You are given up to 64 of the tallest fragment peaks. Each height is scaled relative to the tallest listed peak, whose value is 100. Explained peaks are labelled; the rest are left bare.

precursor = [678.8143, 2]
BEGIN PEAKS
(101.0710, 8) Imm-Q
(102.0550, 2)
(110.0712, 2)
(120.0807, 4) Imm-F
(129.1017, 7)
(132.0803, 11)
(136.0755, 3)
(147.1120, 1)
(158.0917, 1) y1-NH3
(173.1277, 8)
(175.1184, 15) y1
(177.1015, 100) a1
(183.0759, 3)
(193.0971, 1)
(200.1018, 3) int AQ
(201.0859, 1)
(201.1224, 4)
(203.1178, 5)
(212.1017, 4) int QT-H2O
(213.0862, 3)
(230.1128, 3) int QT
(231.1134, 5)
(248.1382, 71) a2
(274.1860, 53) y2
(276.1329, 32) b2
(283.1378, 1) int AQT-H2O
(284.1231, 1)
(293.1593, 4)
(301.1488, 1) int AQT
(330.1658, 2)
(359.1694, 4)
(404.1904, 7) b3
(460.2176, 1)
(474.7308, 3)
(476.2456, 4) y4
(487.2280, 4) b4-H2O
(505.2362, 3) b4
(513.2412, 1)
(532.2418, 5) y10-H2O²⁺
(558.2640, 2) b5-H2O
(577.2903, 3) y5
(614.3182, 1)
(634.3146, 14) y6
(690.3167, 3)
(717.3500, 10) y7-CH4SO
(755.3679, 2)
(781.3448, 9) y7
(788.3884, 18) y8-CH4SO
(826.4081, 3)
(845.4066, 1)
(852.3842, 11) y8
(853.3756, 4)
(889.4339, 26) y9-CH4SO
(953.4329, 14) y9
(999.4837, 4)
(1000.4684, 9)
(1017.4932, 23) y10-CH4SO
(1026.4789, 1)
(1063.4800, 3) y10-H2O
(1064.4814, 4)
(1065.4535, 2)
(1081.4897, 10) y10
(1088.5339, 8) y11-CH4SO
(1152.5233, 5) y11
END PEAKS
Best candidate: [Carbamidomethyl]-FAQTAM[Oxidation]GTSDVR [85%]; else anything else [15%]
PTMs: carbamidomethylation on the N-terminus and oxidation on M6
Calculated mass: 1355.6140 Da
Matched intensity: 81%
Backbone bonds with an ion: 10 of 11
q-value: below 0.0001
Taxon: Phaeodactylum tricornutum
Precursor neutral mass: 1355.614 Da

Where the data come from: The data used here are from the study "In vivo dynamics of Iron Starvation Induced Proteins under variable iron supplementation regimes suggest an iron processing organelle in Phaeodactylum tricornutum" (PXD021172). Species: Phaeodactylum tricornutum. Recorded for this sample: material: cells. Digestion: trypsin. Acquired on Q Exactive Plus.